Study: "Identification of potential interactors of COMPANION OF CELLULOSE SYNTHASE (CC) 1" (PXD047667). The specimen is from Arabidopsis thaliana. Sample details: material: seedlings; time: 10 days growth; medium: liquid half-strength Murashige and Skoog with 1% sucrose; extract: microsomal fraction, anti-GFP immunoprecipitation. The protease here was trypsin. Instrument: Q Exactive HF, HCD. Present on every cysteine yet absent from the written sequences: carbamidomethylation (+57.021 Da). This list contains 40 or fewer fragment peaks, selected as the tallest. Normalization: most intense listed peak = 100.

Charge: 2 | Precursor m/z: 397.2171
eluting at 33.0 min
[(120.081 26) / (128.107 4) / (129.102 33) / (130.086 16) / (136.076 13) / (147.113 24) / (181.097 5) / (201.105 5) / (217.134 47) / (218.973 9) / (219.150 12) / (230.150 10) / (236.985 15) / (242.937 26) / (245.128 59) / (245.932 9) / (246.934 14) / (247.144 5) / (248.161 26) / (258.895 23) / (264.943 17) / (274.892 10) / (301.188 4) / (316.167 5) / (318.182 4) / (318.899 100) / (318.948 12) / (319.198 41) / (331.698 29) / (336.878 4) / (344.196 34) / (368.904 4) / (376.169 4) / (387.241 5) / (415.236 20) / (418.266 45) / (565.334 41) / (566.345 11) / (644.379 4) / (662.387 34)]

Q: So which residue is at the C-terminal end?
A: K, that is, lysine.

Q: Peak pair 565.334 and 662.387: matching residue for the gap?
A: The two peaks differ by 97.053; this matches proline (P), residue mass 97.053.

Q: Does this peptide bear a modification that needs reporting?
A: No modifications to list.

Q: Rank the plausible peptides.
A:
  MPFVATK [99%]

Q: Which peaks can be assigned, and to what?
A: 147.113 is y1, 248.161 is y2, 319.198 is y3, 418.266 is y4, 565.334 is y5, 662.387 is y6, 331.698 is y6++, 376.169 is b3, 129.102 is y1-H2O, 130.086 is y1-NH3, 230.150 is y2-H2O, 301.188 is y3-H2O, 644.379 is y6-H2O, 201.105 is a2, 318.182 is internal FVA, 344.196 is internal PFV, 415.236 is internal PFVA, 120.081 is immonium F

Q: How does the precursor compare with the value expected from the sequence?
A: Against the calculated m/z of 397.2175, the error is -0.9 ppm.

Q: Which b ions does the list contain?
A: b3.

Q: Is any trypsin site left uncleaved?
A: No, none.